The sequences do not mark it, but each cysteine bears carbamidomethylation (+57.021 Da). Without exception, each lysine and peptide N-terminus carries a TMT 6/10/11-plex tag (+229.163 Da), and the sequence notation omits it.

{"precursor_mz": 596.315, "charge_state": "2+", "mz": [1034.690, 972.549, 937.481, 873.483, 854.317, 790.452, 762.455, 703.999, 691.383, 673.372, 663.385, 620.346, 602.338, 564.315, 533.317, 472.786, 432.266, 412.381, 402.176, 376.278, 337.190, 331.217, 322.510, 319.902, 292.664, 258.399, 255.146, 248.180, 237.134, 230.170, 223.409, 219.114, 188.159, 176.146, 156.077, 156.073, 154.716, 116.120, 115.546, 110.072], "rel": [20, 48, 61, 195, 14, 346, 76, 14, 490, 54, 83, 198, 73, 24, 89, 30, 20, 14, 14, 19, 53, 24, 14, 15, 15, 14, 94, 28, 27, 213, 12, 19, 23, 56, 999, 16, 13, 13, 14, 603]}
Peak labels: 110.072 [imm H], 156.077 [y1], 230.170 [whole tag], 237.134 [y2-18], 255.146 [y2], 331.217 [b1], 402.176 [y3], 432.266 [b2], 533.317 [b3], 564.315 [parent-64^2], 602.338 [b4-18], 620.346 [b4], 663.385 [a5], 673.372 [b5-18], 691.383 [b5], 762.455 [a6], 790.452 [b6], 873.483 [b7-64], 937.481 [b7]
Peptide candidates:
  TTTSAVM(+15.99)VH - 99%
Modifications: oxidation on M7; Formula: C47[13C]4H87N12[15N]O17S; Calculated mass: 1190.6168 Da; Matched intensity: 89%; Backbone bonds with an ion: 8 of 8; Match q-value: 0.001; Neutral mass: 1190.615 Da; Stretches of unproven order: none

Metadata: Source organism: Homo sapiens. The protein sample was treated with trypsin for digestion. Acquisition instrument: Q Exactive.